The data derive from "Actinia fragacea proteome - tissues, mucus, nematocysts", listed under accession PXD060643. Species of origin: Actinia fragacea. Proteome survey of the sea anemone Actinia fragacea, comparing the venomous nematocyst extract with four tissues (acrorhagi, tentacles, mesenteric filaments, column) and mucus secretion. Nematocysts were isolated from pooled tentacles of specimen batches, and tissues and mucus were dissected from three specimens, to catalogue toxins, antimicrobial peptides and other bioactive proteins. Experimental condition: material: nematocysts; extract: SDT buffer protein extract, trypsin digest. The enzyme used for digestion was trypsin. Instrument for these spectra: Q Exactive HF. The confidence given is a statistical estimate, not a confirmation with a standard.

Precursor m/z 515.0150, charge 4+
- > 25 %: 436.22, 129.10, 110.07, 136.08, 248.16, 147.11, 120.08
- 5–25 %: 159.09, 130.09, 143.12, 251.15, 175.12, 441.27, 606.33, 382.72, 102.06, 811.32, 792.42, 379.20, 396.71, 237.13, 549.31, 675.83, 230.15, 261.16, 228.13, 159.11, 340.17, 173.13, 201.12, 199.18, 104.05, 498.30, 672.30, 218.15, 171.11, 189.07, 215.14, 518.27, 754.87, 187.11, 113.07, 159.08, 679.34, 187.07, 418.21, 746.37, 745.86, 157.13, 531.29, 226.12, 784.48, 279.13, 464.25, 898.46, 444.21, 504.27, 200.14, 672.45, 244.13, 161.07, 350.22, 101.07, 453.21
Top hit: ADKENNILHVTDTGIGMTK, probability 99%
Modifications: none
Mass error: +2.4 ppm
Intensity explained: 66%
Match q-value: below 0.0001
Precursor neutral mass: 2056.031 Da
Order not fixed by the main ion series: A1-D2, K3-E4, V10-D12
Marked peaks: 147.11 y1 | 248.16 y2 | 379.20 y3 | 436.22 y4 | 549.31 y5 | 606.33 y6 | 187.07 b2 | 444.21 b4 | 672.30 b6 | 898.46 b8 | 518.27 b9 2+ | 675.83 b12 2+ | 754.87 b14 2+ | 129.10 y1-H2O | 130.09 y1-NH3 | 230.15 y2-H2O | 418.21 y4-H2O | 531.29 y5-H2O | 745.86 b14-H2O 2+ | 159.08 a2 | 143.12 internal-GI-CO | 161.07 internal-GM-CO | 171.11 internal-GI | 173.13 internal-VT-CO | 189.07 internal-GM | 200.14 internal-NI-CO | 201.12 internal-VT | 228.13 internal-NI | 237.13 internal-HV | 244.13 internal-DK | 251.15 internal-LH | 350.22 internal-LHV | 453.21 internal-HVTD | 102.06 immonium E | 104.05 immonium M | 110.07 immonium H | 746.37 b14-H2O 2+ 13C